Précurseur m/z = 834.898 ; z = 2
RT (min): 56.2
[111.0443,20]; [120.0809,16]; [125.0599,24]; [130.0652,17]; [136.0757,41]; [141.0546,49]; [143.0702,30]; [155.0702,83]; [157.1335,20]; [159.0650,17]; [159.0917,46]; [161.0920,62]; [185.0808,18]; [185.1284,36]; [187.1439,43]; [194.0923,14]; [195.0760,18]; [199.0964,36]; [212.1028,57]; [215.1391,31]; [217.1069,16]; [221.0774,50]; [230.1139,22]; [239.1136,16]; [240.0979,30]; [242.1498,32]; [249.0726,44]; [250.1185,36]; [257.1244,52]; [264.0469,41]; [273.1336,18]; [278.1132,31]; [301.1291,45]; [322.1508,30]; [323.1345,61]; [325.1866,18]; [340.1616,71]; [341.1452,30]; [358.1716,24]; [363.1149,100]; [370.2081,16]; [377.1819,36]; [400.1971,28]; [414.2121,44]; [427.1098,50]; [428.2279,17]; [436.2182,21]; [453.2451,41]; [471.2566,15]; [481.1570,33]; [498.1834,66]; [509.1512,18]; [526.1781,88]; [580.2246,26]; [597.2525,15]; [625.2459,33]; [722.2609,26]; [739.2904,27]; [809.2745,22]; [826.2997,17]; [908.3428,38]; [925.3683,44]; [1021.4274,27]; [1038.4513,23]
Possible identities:
- VC(mmts)NYVNWIQQTIAA (0.99)
Mods: methylthio (MMTS) blocking on C2
Molecular formula: C74H113N19O21S2
Backbone bonds with an ion: 8 of 13
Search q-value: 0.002
Measured neutral mass: 1667.781 Da
Peptide ends: one end was not made by the enzyme
Stretches of unproven order: V1-C2, Q9-I12
Explained peaks:
[111.0443,20] <?>; [120.0809,16] <?>; [125.0599,24] <?>; [130.0652,17] <?>; [136.0757,41] <Y immonium>; [141.0546,49] <?>; [143.0702,30] <?>; [155.0702,83] <?>; [157.1335,20] <?>; [159.0650,17] <?>; [159.0917,46] <W immonium>; [161.0920,62] <y2>; [185.0808,18] <?>; [185.1284,36] <?>; [187.1439,43] <?>; [194.0923,14] <?>; [195.0760,18] <?>; [199.0964,36] <?>; [212.1028,57] <?>; [215.1391,31] <?>; [217.1069,16] <?>; [221.0774,50] <a2>; [230.1139,22] <?>; [239.1136,16] <?>; [240.0979,30] <?>; [242.1498,32] <?>; [249.0726,44] <b2>; [250.1185,36] <?>; [257.1244,52] <?>; [264.0469,41] <?>; [273.1336,18] <?>; [278.1132,31] <?>; [301.1291,45] <?>; [322.1508,30] <?>; [323.1345,61] <?>; [325.1866,18] <?>; [340.1616,71] <internal QQT-H2O>; [341.1452,30] <?>; [358.1716,24] <internal QQT>; [363.1149,100] <b3>; [370.2081,16] <internal IQQ>; [377.1819,36] <internal NYV>; [400.1971,28] <internal VNW>; [414.2121,44] <internal NWI>; [427.1098,50] <internal C(mmts)NY>; [428.2279,17] <internal WIQ>; [436.2182,21] <?>; [453.2451,41] <?>; [471.2566,15] <internal IQQT>; [481.1570,33] <?>; [498.1834,66] <a4>; [509.1512,18] <b4-NH3>; [526.1781,88] <b4>; [580.2246,26] <?>; [597.2525,15] <a5>; [625.2459,33] <b5>; [722.2609,26] <b6-NH3>; [739.2904,27] <b6>; [809.2745,22] <?>; [826.2997,17] <?>; [908.3428,38] <b7-NH3>; [925.3683,44] <b7>; [1021.4274,27] <b8-NH3>; [1038.4513,23] <b8>

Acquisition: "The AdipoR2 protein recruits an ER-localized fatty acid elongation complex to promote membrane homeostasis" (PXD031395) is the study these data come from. The study's record names Caenorhabditis elegans and Homo sapiens. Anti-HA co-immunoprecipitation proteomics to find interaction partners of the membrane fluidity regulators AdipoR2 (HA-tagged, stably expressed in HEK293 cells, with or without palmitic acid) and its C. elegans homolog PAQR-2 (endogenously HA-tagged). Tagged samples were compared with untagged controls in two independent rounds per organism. Sample details: strain: HEK293; material: cells; extract: anti-HA immunoprecipitate; method: Q Exactive HF, HCD. The protein sample was treated with trypsin for digestion. Spectra were acquired by HCD fragmentation.